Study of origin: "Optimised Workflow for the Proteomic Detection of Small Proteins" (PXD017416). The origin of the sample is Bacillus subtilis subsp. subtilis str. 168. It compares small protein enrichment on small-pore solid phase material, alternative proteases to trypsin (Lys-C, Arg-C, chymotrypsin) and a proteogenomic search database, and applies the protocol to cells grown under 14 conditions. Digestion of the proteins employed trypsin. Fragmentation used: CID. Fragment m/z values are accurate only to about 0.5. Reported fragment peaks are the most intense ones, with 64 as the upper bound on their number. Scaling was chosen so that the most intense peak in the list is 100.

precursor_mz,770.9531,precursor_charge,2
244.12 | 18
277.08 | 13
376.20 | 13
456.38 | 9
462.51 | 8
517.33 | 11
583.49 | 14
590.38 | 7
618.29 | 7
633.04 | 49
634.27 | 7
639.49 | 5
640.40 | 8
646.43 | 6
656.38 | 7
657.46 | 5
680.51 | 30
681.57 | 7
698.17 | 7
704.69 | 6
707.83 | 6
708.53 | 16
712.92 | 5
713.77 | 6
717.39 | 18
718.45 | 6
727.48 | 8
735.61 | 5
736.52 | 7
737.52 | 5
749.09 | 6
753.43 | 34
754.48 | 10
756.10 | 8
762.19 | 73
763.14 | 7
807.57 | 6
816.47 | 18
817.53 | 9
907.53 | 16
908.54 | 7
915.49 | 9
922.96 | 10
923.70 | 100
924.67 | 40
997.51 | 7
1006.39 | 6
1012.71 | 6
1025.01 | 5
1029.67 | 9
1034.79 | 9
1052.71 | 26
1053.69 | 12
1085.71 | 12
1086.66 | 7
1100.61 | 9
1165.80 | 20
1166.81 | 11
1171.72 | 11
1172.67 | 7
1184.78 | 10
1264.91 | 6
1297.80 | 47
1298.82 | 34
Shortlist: {"FEVLEPLKEVLPK": "99%"}
Modifications: none
Formula: C74H121N15O20
Share of listed intensity explained: 58%
Source protein: Agmatinase (speB, P70999)
Location: 193-205
Taxon: Bacillus subtilis
Observed mass: 1539.892 Da
Order taken from the database: F1-E2, P6-E9, P12-K13
Ion assignments: 244.12 is y2, 277.08 is b2, 376.20 is b3, 456.38 is y4, 462.51 is y8²⁺, 583.49 is y10²⁺, 590.38 is a5, 618.29 is b5, 633.04 is y11²⁺, 762.19 is parent-H2O²⁺, 923.70 is y8, 924.67 is y8 M+1, 1034.79 is y9-H2O, 1052.71 is y9, 1053.69 is y9 M+1, 1085.71 is b9, 1086.66 is b9 M+1, 1165.80 is y10, 1184.78 is b10, 1264.91 is y11, 1297.80 is b11, 1298.82 is b11 M+1